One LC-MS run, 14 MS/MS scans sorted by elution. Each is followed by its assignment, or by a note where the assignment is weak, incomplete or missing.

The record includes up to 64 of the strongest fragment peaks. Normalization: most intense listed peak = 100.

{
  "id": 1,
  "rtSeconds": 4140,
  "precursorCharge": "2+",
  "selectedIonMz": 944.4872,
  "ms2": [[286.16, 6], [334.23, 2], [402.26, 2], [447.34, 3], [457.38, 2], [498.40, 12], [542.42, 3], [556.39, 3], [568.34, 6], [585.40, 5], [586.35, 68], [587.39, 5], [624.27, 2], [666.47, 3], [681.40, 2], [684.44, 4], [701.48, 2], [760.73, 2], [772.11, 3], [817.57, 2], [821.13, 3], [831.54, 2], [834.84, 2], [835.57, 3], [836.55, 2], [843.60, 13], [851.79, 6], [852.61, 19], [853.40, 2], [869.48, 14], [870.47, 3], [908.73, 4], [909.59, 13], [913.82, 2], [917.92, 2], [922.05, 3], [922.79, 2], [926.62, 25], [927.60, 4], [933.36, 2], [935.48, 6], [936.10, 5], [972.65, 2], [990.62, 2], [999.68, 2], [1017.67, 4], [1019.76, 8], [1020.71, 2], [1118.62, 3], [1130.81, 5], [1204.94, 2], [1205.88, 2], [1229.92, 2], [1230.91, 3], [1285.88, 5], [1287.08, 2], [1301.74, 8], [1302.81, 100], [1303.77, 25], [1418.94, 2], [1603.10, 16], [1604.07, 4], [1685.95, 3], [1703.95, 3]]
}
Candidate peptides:
  AIPNMNVIR[+10.0083]PADGNETR[+10.0083] (prob. 99%)
Fragment annotation: 1302.81: b12+, 586.35: y5+, 1303.77: b12+ iso1, 1603.10: b15+, 869.48: y8+, 843.60: y15-H2O++ or b16-H2O++, 1019.76: b9+, 568.34: y5-H2O+, 935.48: parent-H2O++, 286.16: y2+, 1130.81: y10-H2O+, 587.39: y5+ iso1, 1285.88: b12-NH3+, 1017.67: y9-H2O+, 1604.07: b15+ iso1, 684.44: y6-NH3+, 835.57: b8-H2O+, 870.47: y8+ iso1, 681.40: y12++, 701.48: y6+, 1020.71: b9+ iso1

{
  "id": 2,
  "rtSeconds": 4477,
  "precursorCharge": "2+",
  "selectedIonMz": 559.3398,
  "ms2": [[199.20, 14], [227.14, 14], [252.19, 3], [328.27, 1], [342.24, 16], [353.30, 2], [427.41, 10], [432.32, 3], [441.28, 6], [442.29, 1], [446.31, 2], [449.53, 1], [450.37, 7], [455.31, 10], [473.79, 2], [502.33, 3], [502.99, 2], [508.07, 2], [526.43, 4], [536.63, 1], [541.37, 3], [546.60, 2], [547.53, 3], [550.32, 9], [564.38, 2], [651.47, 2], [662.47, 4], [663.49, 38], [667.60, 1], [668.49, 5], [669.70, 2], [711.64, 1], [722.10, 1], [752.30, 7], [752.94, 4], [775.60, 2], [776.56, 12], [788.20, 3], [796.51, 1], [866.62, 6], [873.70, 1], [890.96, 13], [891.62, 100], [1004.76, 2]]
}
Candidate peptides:
  LIDIVNPTPK[+8.0142] (prob. 99%)
Fragment annotation: 891.62: y8+, 663.49: y6+, 342.24: b3+, 199.20: a2+, 227.14: b2+, 776.56: y7+, 455.31: b4+, 427.41: a4+, 550.32: parent-H2O++, 450.37: y4+, 866.62: b8+, 668.49: b6+, 526.43: a5+, 252.19: y2+, 432.32: y4-H2O+, 564.38: y5+, 651.47: b6-NH3+, 502.99: y9++, 353.30: y3+

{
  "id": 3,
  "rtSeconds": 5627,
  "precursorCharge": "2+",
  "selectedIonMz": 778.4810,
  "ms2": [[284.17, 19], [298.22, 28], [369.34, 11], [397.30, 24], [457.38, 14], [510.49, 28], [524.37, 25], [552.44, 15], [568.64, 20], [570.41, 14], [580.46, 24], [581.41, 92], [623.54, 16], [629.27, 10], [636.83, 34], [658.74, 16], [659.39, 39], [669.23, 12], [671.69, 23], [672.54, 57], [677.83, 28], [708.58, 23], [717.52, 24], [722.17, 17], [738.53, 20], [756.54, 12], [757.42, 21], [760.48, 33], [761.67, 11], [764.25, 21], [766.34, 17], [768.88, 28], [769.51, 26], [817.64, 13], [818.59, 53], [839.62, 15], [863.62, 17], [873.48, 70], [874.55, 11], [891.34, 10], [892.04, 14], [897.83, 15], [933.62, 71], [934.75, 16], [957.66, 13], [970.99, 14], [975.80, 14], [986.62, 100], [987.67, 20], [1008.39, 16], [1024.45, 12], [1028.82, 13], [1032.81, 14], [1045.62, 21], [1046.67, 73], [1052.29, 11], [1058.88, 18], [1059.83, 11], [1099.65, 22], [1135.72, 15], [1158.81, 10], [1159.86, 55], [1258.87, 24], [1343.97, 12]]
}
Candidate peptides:
  IVAILLDTK[+8.0142]GPEIR[+10.0083] (prob. 99%)
Fragment annotation: 581.41: y5+, 1046.67: y9+, 933.62: y8+, 672.54: y12++, 1159.86: y10+, 818.59: y7+, 636.83: y11++, 298.22: y2+, 510.49: b5+, 769.51: parent-H2O++, 524.37: y4+, 1258.87: b12+, 580.46: y10++, 397.30: b4+, 717.52: y6+, 738.53: b7+, 284.17: b3+, 722.17: y13++, 934.75: y8+ iso1, 623.54: b6+, 839.62: b8+, 975.80: b9+, 1032.81: b10+, 957.66: b9-H2O+, 1343.97: y12+, 369.34: a4+

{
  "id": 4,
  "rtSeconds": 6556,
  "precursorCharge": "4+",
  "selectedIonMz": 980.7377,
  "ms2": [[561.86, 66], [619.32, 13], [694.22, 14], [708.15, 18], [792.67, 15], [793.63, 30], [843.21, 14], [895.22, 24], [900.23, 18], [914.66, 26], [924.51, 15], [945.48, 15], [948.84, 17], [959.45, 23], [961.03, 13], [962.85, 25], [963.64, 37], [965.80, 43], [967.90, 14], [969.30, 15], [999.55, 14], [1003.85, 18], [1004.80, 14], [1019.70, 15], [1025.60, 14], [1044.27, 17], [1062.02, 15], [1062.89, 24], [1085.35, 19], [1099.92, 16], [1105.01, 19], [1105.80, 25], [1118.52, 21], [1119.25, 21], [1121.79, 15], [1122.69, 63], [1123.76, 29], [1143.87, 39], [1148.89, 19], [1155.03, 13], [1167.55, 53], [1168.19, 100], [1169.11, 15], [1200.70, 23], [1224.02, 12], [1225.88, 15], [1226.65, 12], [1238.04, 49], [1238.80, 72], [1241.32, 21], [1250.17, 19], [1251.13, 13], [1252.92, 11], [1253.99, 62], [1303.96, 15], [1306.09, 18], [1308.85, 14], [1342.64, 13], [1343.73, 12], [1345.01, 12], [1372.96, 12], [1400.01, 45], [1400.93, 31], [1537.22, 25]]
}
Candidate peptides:
  AK[+8.0142]NVADQIGATTHVGNVLSSDTFYNADPTFNDAWK[+8.0142]K[+8.0142] (prob. 99%)
Fragment annotation: 1168.19: y20++ or b23++, 561.86: y9++, 1122.69: y9+, 1253.99: y22++, 1400.01: b27++, 965.80: b28+++, 1143.87: y31+++, 793.63: b16++ or y13++, 1123.76: y9+ iso1, 1537.22: y28++, 959.45: b10-NH3+, 1118.52: y19++, 708.15: b14++, 1044.27: b21++, 1062.02: y18++, 924.51: y7+, 1025.60: y8+, 1308.85: y11+, 843.21: b17++, 1342.64: b26++, 619.32: y10++

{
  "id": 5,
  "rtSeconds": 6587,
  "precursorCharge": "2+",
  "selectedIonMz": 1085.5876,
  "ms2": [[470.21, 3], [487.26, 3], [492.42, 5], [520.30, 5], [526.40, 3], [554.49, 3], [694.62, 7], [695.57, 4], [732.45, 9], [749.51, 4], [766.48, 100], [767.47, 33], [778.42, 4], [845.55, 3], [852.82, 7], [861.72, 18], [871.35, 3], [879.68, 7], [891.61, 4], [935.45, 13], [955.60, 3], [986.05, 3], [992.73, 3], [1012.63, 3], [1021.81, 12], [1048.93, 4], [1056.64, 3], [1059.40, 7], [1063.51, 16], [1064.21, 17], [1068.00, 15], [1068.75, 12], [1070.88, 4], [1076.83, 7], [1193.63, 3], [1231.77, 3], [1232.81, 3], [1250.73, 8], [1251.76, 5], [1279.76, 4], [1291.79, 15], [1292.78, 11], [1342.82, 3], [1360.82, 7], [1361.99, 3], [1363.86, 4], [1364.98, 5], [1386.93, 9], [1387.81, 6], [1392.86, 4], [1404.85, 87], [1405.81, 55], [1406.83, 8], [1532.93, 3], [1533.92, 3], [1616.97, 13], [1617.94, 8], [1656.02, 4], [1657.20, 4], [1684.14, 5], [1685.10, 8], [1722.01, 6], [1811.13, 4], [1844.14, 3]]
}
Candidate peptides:
  [+57.0215]-RLNLPDLPTTTIGSFPQSR (prob. 35%)
Fragment annotation: 766.48: b6+, 1404.85: y13+, 1405.81: y13+ iso1, 767.47: b6+ iso1, 861.72: b7-H2O+, 1291.79: y12+, 1616.97: y15+, 1292.78: y12+ iso1, 1386.93: y13-H2O+, 1617.94: y15+ iso1, 879.68: b7+, 1364.98: a12+, 1684.14: b15+, 1392.86: b12+, 891.61: y8+, 778.42: y7+, 749.51: b6-NH3+, 1279.76: b11+, 1656.02: a15+, 554.49: b4+, 1844.14: y17+, 992.73: y9+, 487.26: y4+, 526.40: a4+

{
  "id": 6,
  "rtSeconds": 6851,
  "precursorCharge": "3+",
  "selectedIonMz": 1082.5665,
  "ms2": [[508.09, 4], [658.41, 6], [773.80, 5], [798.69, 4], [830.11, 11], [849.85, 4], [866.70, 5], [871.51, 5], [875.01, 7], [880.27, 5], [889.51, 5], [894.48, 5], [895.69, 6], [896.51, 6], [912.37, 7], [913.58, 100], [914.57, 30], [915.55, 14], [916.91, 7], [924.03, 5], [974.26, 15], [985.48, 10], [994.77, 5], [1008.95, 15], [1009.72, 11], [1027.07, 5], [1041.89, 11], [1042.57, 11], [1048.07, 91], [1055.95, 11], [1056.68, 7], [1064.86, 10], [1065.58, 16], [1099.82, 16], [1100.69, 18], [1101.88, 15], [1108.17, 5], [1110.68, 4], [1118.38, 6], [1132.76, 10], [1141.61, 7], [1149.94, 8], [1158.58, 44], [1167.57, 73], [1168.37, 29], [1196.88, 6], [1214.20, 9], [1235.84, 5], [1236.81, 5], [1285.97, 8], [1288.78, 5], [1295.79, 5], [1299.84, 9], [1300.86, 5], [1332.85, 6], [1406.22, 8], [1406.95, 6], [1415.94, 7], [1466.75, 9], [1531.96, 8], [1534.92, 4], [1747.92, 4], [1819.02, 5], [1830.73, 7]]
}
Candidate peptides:
  NLATGEK[+8.0142]VEVGEAVGTIAAQSIGEPGTQLTMR[+10.0083] (prob. 90%)
Fragment annotation: 913.58: y8+, 1167.57: b24++, 1158.58: b24-H2O++ or b24-NH3++, 914.57: y8+ iso1, 974.26: b20++, 830.11: b17-H2O++, 1042.57: y9+, 1299.84: y12+, 1285.97: b27-H2O++, 896.51: y8-NH3+, 895.69: y8-H2O+, 658.41: y5+, 1300.86: y12+ iso1, 1819.02: b19+, 1235.84: b12+, 1288.78: b13-H2O+, 1747.92: b18+

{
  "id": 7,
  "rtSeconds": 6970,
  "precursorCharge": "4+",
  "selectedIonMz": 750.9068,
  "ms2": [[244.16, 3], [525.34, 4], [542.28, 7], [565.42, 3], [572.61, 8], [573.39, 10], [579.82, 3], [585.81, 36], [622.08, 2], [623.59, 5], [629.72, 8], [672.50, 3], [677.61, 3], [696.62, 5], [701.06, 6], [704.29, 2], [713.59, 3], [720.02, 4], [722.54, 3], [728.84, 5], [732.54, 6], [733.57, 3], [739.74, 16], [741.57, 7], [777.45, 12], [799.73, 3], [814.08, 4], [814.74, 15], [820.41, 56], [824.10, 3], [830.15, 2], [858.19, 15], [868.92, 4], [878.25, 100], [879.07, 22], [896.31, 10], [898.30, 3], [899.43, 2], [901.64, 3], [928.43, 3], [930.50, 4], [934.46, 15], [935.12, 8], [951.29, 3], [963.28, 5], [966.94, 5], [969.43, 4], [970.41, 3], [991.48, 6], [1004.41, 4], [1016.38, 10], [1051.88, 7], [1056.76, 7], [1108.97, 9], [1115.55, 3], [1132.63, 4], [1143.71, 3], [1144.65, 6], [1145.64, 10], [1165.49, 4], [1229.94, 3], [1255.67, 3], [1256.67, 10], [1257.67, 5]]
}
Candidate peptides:
  LSNNIEINAYIPGIGHNLQEHSVVLVR with an M+1 precursor (prob. 50%)
  LSNNIEINAYIPGIGHN[+0.9840]LQEHSVVLVR (prob. 25%)
  LSNNIEINAYIPGIGHNLQ[+0.9840]EHSVVLVR (prob. 10%)
Fragment annotation for the leading candidate: 878.25: y16++, 820.41: y22+++, 585.81: y16+++, 739.74: y20+++, 858.19: y23+++, 934.46: y17++, 777.45: y21+++, 896.31: y24+++, 1016.38: y18++, 1108.97: y20++, 542.28: b5+, 969.43: b9+, 1132.63: b10+, 672.50: y6+, 1115.55: b10-NH3+, 970.41: b9+ iso1, 1229.94: y22++

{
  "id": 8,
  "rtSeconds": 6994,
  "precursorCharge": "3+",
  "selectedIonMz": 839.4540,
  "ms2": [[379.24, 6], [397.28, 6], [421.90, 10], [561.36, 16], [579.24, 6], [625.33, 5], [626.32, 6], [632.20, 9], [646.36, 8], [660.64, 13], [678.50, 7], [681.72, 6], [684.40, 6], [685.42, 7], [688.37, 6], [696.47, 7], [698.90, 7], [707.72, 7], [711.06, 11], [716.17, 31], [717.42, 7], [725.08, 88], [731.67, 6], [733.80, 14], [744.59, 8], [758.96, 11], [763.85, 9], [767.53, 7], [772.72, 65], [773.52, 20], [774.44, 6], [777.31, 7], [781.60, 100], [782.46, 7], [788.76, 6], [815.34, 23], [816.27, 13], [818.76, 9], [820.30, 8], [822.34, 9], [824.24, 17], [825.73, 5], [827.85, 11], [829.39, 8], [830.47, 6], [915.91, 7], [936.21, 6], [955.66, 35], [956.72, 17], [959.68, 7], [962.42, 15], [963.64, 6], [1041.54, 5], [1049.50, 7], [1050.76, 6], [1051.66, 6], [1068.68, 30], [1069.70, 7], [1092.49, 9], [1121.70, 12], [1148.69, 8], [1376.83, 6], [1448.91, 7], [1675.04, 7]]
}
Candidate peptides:
  [+57.0215]-KIGMTQVFGENGELIPVTVVEAK (prob. 35%)
Fragment annotation: 781.60: b14++, 725.08: b13++, 772.72: b14-H2O++ or b14-NH3++, 955.66: y9+, 716.17: b6+, 1068.68: y10+, 815.34: b7+, 956.72: y9+ iso1, 962.42: b8+, 816.27: b7+ iso1, 660.64: b12++, 421.90: y8++, 632.20: b11++, 646.36: y6+, 829.39: b15-NH3++ or b15-H2O++, 1148.69: b10+, 1069.70: y10+ iso1, 936.21: b17++

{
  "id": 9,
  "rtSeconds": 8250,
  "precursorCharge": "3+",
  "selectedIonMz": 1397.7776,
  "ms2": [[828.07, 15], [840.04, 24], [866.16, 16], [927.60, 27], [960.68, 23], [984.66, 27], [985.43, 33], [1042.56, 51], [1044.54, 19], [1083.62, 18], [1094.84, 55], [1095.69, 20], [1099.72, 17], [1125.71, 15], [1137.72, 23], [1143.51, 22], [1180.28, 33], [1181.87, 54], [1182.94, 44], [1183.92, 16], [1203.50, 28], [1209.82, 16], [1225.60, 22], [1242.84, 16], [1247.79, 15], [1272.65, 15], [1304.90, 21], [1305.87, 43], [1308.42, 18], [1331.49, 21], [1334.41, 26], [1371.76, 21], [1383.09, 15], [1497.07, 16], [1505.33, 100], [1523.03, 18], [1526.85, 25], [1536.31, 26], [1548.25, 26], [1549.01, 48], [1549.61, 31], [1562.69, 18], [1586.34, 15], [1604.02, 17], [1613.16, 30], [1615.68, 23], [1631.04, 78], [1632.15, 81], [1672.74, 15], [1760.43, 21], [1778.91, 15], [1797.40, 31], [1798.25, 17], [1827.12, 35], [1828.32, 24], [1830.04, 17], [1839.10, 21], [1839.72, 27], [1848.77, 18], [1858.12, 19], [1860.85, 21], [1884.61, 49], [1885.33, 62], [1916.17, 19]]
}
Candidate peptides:
  VVAILTGNGLKDPDTAISLLDNPIKPLPN[+0.9840]DKDSIIDYIK with an M+1 precursor (prob. 60%)
  VVAILTGNGLKDPDTAISLLDN[+0.9840]PIKPLPNDKDSIIDYIK with an M+1 precursor (prob. 20%)
Fragment annotation for the leading candidate: 1505.33: y27++, 1094.84: y9+, 1181.87: b12+, 1042.56: y28+++, 1884.61: b36++, 1549.01: b30++, 1182.94: b12+ iso1, 1827.12: b35++, 1797.40: y33++, 1613.16: b31++, 1095.69: y9+ iso1, 1604.02: b31-H2O++, 1209.82: y10+

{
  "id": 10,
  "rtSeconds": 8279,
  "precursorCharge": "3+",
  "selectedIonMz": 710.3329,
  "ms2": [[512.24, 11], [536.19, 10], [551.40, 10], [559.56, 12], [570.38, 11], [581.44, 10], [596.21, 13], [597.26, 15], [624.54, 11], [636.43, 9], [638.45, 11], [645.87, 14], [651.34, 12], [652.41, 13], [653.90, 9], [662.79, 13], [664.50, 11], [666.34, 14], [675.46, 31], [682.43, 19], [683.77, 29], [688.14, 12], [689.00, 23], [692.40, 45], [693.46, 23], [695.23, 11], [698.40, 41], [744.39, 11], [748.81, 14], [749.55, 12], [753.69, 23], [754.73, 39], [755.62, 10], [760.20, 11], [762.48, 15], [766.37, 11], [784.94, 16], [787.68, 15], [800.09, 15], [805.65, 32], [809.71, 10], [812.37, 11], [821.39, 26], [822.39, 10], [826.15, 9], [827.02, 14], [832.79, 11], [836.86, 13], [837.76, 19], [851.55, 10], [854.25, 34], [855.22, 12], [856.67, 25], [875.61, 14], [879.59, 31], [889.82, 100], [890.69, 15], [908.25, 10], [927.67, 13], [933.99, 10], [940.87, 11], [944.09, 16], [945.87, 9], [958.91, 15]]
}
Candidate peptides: no reliable match

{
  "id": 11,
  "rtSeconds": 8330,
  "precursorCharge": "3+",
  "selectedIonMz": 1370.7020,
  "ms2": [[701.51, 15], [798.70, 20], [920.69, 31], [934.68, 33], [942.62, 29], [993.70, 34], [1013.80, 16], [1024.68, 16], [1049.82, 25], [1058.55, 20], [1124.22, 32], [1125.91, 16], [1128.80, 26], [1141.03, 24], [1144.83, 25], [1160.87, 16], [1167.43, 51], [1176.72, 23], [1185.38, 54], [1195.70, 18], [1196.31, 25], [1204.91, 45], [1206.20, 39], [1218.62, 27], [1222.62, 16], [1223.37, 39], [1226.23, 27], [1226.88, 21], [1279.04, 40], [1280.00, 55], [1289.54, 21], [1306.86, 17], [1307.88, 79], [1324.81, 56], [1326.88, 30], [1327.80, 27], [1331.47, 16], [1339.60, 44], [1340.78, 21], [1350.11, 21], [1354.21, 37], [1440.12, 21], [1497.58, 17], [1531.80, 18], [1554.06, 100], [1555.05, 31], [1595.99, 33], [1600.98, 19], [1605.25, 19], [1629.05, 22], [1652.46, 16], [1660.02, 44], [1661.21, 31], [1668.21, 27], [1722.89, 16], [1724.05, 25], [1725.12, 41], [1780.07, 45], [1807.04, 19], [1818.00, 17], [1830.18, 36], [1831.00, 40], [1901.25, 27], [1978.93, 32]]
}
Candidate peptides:
  SGTLTYEAVHQLTEEGIGQTTAVGIGGDPVNGTNFIDVLK[+8.0142] (prob. 90%)
Fragment annotation: 1554.06: y15+, 1307.88: b26++, 1324.81: y12+, 1185.38: b23-H2O++, 1660.02: b15+, 1831.00: b17+ iso1, 1830.18: b17+, 1978.93: b39++, 1661.21: b15+ iso1, 1555.05: y15+ iso1, 1226.23: y25++, 1128.80: y10+, 1144.83: b22++, 1049.82: b20-H2O++, 1724.05: y17+, 1440.12: y13+, 1306.86: y12-H2O+, 1222.62: b24++, 701.51: b13++

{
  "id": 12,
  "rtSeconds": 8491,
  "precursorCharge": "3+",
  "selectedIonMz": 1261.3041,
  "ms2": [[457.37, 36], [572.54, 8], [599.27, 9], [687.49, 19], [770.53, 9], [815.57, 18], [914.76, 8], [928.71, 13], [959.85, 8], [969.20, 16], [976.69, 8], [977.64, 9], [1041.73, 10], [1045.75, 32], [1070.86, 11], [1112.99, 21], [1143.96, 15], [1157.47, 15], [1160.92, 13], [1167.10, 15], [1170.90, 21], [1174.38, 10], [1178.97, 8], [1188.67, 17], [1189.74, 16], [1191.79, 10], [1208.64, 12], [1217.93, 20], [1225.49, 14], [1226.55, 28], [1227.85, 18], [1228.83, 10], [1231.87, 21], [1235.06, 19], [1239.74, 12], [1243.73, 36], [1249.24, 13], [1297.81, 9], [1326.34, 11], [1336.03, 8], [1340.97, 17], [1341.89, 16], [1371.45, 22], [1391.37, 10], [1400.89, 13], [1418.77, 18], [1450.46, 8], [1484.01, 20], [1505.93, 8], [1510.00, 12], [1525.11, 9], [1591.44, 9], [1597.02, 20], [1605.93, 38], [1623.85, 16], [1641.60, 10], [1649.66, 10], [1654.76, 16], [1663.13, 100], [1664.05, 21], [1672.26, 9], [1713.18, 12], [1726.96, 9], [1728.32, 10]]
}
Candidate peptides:
  LFTSESVTEGHPDKIADQVSDAILDAILKDDPNAR with an M+1 precursor (prob. 40%)
  LFTSESVTEGHPDKIADQ[+0.9840]VSDAILDAILKDDPNAR (prob. 40%)
Fragment annotation for the leading candidate: 1663.13: b31++, 457.37: y4+, 1484.01: b28++, 687.49: y6+, 1227.85: y11+, 815.57: y7+, 1340.97: y12+, 1188.67: b11+, 1189.74: b11+ iso1, 1341.89: y12+ iso1, 1400.89: b13+, 928.71: y8+, 1326.34: b25-H2O++, 1070.86: y20++, 1041.73: y9+, 1228.83: y11+ iso1, 977.64: y18++, 1726.96: y16+, 1525.11: y14+, 914.76: b17++, 572.54: y5+, 976.69: b9-H2O+

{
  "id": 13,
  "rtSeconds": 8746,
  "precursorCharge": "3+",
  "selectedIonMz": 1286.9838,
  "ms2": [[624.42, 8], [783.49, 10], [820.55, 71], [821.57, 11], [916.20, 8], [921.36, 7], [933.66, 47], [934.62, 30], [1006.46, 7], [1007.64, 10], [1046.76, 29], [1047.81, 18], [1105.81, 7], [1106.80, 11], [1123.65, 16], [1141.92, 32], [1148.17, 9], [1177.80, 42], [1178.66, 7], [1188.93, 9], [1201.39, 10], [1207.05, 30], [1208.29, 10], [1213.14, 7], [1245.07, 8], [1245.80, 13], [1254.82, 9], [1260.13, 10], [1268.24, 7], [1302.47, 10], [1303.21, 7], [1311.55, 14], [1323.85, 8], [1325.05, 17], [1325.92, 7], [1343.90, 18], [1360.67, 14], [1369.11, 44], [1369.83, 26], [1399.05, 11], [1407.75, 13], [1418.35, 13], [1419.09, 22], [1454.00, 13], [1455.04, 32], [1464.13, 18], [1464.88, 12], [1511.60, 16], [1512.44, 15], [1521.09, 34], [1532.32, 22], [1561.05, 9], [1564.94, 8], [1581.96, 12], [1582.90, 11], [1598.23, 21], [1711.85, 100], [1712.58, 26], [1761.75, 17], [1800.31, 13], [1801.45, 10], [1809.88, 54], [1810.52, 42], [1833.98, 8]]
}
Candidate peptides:
  QLPVPMMNIVN[+0.9840]GGSHSDAPIAFQEFMILPVGATTFK (prob. 60%)
Fragment annotation: 820.55: y8+, 1809.88: y34++, 933.66: y9+, 1369.11: y26++, 1177.80: y11+, 1455.04: b27-H2O++, 1207.05: y34+++, 934.62: y9+ iso1, 1046.76: y10+, 1464.13: b27++, 1047.81: y10+ iso1, 1123.65: b10+, 1311.55: y25++, 1418.35: y27++, 1454.00: y13+, 1581.96: y14+, 821.57: y8+ iso1, 1582.90: y14+ iso1, 1302.47: y25-H2O++, 1007.64: b9-NH3+, 1564.94: y14-NH3+, 624.42: y6+, 1105.81: b10-H2O+, 1268.24: b24++, 1178.66: y11+ iso1

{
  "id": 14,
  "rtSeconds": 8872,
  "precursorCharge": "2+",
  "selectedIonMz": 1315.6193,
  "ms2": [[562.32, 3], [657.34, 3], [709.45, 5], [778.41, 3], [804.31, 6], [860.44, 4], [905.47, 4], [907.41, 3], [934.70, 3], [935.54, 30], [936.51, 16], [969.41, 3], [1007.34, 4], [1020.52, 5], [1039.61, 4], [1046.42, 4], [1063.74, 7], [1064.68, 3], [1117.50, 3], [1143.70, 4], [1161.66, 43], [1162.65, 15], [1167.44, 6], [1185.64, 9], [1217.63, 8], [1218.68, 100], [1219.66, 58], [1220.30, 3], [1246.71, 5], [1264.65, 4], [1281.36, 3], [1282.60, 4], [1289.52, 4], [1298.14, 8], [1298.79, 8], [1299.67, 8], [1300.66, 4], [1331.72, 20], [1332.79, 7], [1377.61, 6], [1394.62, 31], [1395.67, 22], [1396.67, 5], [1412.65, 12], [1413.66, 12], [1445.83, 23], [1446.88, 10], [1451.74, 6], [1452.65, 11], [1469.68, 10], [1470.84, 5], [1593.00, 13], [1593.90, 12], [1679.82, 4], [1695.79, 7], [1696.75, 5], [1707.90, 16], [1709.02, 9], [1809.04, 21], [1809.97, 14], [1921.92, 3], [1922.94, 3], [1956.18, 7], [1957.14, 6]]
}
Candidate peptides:
  EMEDLGFTDFNLGPEPEFFLFK[+8.0142] (prob. 99%)
Fragment annotation: 1218.68: y10+, 1219.66: y10+ iso1, 1161.66: y9+, 1394.62: b12-H2O+, 935.54: y7+, 1445.83: y12+, 1809.04: y15+, 1331.72: y11+, 1707.90: y14+, 936.51: y7+ iso1, 1162.65: y9+ iso1, 1809.97: y15+ iso1, 1593.00: y13+, 1593.90: y13+ iso1, 1413.66: b12+ iso1, 1412.65: b12+, 1452.65: b13-NH3+, 1469.68: b13+, 1446.88: y12+ iso1, 1185.64: b10+ or y20++, 1709.02: y14+ iso1, 1299.67: b11+, 1063.74: y18++, 1695.79: b15+, 1332.79: y11+ iso1, 804.31: b7-H2O+, 1451.74: b13-H2O+, 1167.44: b10-H2O+, 1696.75: b15+ iso1, 1470.84: b13+ iso1, 709.45: y5+, 1020.52: b9-H2O+, 1300.66: b11+ iso1, 1282.60: b11-NH3+, 905.47: b8-H2O+, 1143.70: y9-H2O+, 1922.94: b17+ iso1, 562.32: y4+, 657.34: b6-H2O+, 1921.92: b17+

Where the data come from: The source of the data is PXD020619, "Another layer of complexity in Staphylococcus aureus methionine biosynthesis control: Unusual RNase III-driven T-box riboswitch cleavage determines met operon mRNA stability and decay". Species sampled: Staphylococcus aureus subsp. aureus str. Newman. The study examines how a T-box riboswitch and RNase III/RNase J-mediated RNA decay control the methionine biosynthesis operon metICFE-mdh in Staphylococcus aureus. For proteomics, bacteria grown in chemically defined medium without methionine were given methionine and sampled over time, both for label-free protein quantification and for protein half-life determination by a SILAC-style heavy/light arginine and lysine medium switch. The proteins underwent trypsin digestion. The fragments were produced by CID. Fragment masses are of low resolution, good to about 0.5 m/z.